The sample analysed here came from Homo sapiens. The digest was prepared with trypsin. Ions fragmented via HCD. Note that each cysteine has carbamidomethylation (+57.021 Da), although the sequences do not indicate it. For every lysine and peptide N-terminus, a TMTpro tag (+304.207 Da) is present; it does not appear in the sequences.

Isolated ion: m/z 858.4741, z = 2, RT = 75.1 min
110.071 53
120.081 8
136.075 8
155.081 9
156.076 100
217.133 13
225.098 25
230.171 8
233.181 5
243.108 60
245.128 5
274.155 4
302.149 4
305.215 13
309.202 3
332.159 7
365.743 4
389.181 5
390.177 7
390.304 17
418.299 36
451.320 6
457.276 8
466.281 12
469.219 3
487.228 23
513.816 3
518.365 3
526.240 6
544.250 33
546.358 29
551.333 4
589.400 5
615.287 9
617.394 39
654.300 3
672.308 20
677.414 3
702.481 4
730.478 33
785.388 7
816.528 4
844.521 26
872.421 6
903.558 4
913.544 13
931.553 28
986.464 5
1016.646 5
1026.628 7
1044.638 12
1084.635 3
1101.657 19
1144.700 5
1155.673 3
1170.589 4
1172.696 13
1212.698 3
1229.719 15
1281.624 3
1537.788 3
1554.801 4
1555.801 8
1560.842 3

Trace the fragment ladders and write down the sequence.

The precursor m/z of 858.4741 at charge 2+ translates to a neutral mass of 1714.934 Da.

We read the y series from the C-terminus, starting from water plus a proton (19.018):
y1 156.076: +137.058 = H
y2 243.108: +87.032 = S
y3 390.177: +147.069 = F
y4 487.228: +97.051 = P
y5 544.250: +57.022 = G
y6 615.287: +71.037 = A
y7 672.308: +57.021 = G
y8 785.388: +113.080 = L/I
y9 872.421: +87.033 = S
y10 986.464: +114.043 = N
y12 1170.589: +184.125 = a gap, perhaps A + L/I
How far from the last y ion to MH+? 545.35 = a gap, perhaps L/I + Q, after taking off the terminal +304.21

b ions read from the N-terminal end; the starting point is a proton (1.007):
b1 418.299: +417.292 = L/I with the terminal +304.21
b2 546.358: +128.059 = Q
b3 617.394: +71.036 = A
b4 730.478: +113.084 = L/I
b5 844.521: +114.043 = N
b6 931.553: +87.032 = S
b7 1044.638: +113.085 = L/I
b8 1101.657: +57.019 = G
b9 1172.696: +71.039 = A
b10 1229.719: +57.023 = G

Result: IQALNSLGAGPFSH, 1714.933 Da (calculated). The ladders do not distinguish L from I.

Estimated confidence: confident
Fragment matches: 156.076 [y1]; 243.108 [y2]; 390.177 [y3]; 487.228 [y4]; 544.250 [y5]; 615.287 [y6]; 672.308 [y7]; 785.388 [y8]; 872.421 [y9]; 986.464 [y10]; 1170.589 [y12]; 418.299 [b1]; 546.358 [b2]; 617.394 [b3]; 730.478 [b4]; 844.521 [b5]; 931.553 [b6]; 1044.638 [b7]; 1101.657 [b8]; 1172.696 [b9]; 1229.719 [b10]; 225.098 [y2-H2O]; 469.219 [y4-H2O]; 526.240 [y5-H2O]; 654.300 [y7-H2O]; 1281.624 [y13-NH3]; 913.544 [b6-H2O]; 1026.628 [b7-H2O]; 1084.635 [b8-NH3]; 1155.673 [b9-NH3]; 1212.698 [b10-NH3]; 390.304 [a1]; 518.365 [a2]; 589.400 [a3]; 702.481 [a4]; 816.528 [a5]; 903.558 [a6]; 1016.646 [a7]; 1144.700 [a9]; 155.081 [internal GP]; 217.133 [internal PF-CO]; 245.128 [internal PF]; 302.149 [internal GPF]; 332.159 [internal PFS]; 389.181 [internal GPFS]; 110.071 [Imm-H]; 120.081 [Imm-F]; 305.215 [intact tag]